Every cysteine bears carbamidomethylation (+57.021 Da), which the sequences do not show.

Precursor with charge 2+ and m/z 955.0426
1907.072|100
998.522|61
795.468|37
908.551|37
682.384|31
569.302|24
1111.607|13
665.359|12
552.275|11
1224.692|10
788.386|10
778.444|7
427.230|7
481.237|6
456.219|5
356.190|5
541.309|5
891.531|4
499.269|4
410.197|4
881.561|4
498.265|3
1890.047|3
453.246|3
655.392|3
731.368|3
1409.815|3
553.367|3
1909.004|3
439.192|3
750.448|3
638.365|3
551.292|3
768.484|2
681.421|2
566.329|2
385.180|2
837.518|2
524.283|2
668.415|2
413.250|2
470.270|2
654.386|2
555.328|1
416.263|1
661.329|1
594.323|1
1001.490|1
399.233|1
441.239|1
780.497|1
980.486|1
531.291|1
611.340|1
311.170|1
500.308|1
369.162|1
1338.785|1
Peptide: KSKSGDQGPLNIIVSPLR (60%)
Precursor neutral mass: 1908.071 Da
Fragment assignments: b7 (731.368) | b8 (788.386) | b10 (998.522) | y7-NH3 (780.497) | b4-H2O (413.250) | b5-H2O (470.270)
Probably co-isolated: LGANAAAILIPIGAEDQLR [z=2] - b4 (356.190) | y3 (416.263) | b5 (427.230) | b6 (498.265) | y4 (531.291) | b7 (569.302) | b8 (682.384) | b9 (795.468) | b10 (908.551) | y10 (1111.607) | y11 (1224.692)

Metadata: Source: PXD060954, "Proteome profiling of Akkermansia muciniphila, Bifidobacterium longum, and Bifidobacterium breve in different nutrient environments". Organism: Akkermansia muciniphila ATCC BAA-835. Experimental condition: strain: ATCC BAA-835; treatment: monoculture; medium: BHI base medium; material: cell pellet; time: 24 h. For digestion, trypsin was used. Spectra were acquired on timsTOF Pro.